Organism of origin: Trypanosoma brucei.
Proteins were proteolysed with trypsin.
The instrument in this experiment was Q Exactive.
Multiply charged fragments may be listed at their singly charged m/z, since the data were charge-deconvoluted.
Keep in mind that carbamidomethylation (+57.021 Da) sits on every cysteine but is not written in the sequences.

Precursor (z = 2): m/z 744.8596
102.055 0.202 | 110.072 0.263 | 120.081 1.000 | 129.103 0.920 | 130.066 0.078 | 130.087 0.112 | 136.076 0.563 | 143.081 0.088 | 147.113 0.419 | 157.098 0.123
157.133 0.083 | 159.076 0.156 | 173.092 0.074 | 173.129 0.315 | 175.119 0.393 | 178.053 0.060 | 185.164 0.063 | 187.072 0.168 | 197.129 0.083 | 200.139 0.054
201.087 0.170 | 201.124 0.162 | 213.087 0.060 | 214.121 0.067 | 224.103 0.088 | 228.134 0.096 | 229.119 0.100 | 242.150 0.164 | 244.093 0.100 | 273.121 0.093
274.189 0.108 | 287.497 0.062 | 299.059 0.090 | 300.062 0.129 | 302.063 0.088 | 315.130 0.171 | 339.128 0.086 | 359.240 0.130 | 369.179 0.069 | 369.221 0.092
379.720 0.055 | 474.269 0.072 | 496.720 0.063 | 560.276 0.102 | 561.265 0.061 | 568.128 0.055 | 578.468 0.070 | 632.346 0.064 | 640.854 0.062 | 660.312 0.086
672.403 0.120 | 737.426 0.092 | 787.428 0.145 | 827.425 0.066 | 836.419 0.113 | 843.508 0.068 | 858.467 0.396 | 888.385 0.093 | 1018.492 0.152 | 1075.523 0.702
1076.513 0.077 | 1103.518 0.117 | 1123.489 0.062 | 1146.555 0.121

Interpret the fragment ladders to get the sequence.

The precursor's neutral mass is 1487.705 Da, given m/z 744.8596 and charge 2+.

y ions, from the C-terminus, starting at water plus a proton (19.018):
y1 175.119: +156.101 = R
y3 359.240: +184.121 = a gap that fits A + L/I (order open)
y4 474.269: +115.029 = D
y6 672.403: +198.134 = maybe V + V
y7 787.428: +115.025 = D
y8 858.467: +71.039 = A
y9 1018.492: +160.025 = C(+57.02)
y10 1075.523: +57.031 = G
y11 1146.555: +71.032 = A
Delta mass, final y ion to intact peptide (MH+): 342.16 = unidentified residues

Beginning at a proton (1.007), read the b ions from the N-terminus:
b? 157.098: +156.091 = a gap that fits R, or G + V (order open)
b? 214.121: +57.023 = G

Given the precursor mass, the b ion at 214.121 and the y ion at 1146.555 break bonds that are 129.04 apart: E

From these steps alone: (156.091 Da)GEAGCAD(198.134 Da)D(184.121 Da)R.

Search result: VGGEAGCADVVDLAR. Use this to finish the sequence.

Gap 156.091 -> VG (156.090)
Gap 198.134 -> VV (198.137)
Gap 184.121 -> LA (184.121)
The peptide's calculated mass is 1487.704 Da.

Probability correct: 0.99
Peak identities:
m/z 102.055: Imm-E
m/z 129.103: a2
m/z 157.098: b2
m/z 175.119: y1
m/z 214.121: b3
m/z 244.093: internal-GGE
m/z 315.130: internal-GGEA
m/z 359.240: y3
m/z 474.269: y4
m/z 672.403: y6
m/z 787.428: y7
m/z 858.467: y8
m/z 1018.492: y9
m/z 1075.523: y10
m/z 1146.555: y11